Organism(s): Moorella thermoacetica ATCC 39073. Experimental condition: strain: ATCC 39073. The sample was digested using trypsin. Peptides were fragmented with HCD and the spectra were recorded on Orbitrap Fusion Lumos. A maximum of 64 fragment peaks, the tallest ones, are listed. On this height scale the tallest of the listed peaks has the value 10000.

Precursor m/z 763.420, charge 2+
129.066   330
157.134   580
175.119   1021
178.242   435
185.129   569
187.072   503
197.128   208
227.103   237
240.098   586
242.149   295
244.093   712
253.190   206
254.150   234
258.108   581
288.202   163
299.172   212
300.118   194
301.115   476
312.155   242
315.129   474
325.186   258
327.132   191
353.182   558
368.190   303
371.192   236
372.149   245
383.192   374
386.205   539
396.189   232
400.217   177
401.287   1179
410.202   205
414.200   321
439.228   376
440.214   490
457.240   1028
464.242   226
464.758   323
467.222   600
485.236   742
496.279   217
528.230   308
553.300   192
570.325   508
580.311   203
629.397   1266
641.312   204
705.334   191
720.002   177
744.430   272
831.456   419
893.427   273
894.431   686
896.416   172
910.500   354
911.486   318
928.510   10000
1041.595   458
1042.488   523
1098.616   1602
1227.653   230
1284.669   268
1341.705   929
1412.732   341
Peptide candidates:
  IAGGEGLPSDLDLLR | 0.90
Backbone bonds with an ion: 13 of 14
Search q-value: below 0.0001
Residues the ladder does not order: L11-D12
Ion assignments: 928.510 (y8); 1098.616 (y10); 629.397 (y5); 401.287 (y3); 457.240 (a6); 175.119 (y1); 1341.705 (y13); 485.236 (b6); 244.093 (int(GGE)); 467.222 (b6-18); 157.134 (a2); 185.129 (b2); 187.072 (int(GE)); 301.115 (int(GGEG)); 315.129 (int(AGGE)); 1041.595 (y9); 831.456 (y7); 910.500 (y8-18); 1412.732 (y14); 129.066 (int(AG)); 464.758 (y8^2); 911.486 (y8-17); 528.230 (int(PSDLD)); 242.149 (b3); 744.430 (y6); 1284.669 (y12); 1227.653 (y11); 299.172 (b4); 410.202 (b5-18); 641.312 (int(PSDLDL)); 580.311 (b7-18); 300.118 (int(PSD)); 288.202 (y2)